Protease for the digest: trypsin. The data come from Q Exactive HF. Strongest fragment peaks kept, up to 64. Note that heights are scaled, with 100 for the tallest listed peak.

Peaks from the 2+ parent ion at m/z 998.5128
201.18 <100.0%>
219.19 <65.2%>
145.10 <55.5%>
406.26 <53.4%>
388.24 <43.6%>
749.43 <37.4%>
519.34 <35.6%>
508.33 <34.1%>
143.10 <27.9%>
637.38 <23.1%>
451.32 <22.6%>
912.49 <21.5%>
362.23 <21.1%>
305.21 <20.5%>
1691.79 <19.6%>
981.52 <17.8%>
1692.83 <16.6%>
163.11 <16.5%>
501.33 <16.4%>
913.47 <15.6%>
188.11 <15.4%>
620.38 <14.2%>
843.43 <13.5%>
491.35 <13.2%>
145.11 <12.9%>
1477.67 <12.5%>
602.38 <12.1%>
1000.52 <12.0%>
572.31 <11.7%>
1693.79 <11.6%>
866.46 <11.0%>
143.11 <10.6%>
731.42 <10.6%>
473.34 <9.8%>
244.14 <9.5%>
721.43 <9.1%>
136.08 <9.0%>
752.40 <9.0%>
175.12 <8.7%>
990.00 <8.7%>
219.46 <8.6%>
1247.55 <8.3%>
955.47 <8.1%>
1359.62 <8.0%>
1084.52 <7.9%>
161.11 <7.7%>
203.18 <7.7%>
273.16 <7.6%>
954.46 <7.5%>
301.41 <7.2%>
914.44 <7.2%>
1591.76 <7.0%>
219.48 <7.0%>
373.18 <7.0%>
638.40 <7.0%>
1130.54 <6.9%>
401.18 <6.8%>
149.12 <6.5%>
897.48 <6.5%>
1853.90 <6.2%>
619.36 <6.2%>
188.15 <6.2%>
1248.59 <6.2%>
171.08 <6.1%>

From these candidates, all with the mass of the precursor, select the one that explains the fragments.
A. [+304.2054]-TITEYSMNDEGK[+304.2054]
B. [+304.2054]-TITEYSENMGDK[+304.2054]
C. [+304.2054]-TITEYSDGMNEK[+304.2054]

A; [+304.2054]-TITEYSMNDEGK[+304.2054]. A count of matched b and y ions gives 13 for A, 8 for B and 8 for C.

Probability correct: 99%
Identified fragments: 406.26 -> b1+, 749.43 -> b4+, 519.34 -> b2+, 508.33 -> y2+, 637.38 -> y3+, 451.32 -> y1+, 912.49 -> b5+, 305.21 -> whole tag, 981.52 -> b6-H2O+, 501.33 -> b2-H2O+, 620.38 -> b3+, 491.35 -> a2+, 1477.67 -> y10+, 602.38 -> b3-H2O+, 866.46 -> y5+, 731.42 -> b4-H2O+, 136.08 -> imm. Y, 752.40 -> y4+, 990.00 -> precursor-NH3++, 1359.62 -> b9+, 1084.52 -> y7+, 1130.54 -> b7+, 619.36 -> y3-H2O+